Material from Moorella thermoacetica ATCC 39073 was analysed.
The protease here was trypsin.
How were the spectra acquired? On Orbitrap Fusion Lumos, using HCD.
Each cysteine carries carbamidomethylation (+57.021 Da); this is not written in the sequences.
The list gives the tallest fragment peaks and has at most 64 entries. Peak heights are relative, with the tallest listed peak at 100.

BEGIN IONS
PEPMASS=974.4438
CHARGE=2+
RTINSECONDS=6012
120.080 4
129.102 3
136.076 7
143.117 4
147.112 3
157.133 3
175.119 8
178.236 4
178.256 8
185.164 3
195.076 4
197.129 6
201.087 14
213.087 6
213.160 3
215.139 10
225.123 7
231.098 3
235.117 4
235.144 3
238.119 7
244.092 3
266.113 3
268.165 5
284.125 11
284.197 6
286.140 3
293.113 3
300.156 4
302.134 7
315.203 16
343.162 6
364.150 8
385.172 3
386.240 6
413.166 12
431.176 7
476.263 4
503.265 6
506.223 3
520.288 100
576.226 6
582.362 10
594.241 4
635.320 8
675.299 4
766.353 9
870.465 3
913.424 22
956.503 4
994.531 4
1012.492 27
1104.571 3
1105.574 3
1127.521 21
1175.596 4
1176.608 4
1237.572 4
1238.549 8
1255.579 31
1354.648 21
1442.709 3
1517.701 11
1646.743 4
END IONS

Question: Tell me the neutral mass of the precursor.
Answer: By the relation M = (m/z − 1.00728) × 2, M is 1946.873 Da.

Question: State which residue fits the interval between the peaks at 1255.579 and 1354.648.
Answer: A difference of 99.069 is observed; it matches valine (V), residue mass 99.068.

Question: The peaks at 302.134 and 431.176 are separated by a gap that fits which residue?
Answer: The interval measures 129.042 and matches glutamate (E), residue mass 129.043.

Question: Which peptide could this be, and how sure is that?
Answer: ETAEYVQDVFMDPTFR - 99%

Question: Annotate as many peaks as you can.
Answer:
mz,ion
520.288,y4
1255.579,y10
1012.492,y8
913.424,y7
1127.521,y9
1354.648,y11
201.087,internal AE
413.166,b4-H2O
1517.701,y12
284.125,b3-H2O
766.353,y6
1238.549,y10-NH3
175.119,y1
364.150,internal AEY
635.320,y5
431.176,b4
136.076,Y immonium
302.134,b3
213.087,b2-H2O
576.226,b5-H2O
343.162,internal VQD
503.265,y4-NH3
594.241,b5
1646.743,y13
1237.572,y10-H2O
675.299,b6-H2O
120.080,F immonium
293.113,internal EY
506.223,internal YVQD
244.092,internal QD
231.098,b2

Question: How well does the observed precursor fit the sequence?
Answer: The calculated value is m/z 974.4433, and the resulting error is +0.5 ppm.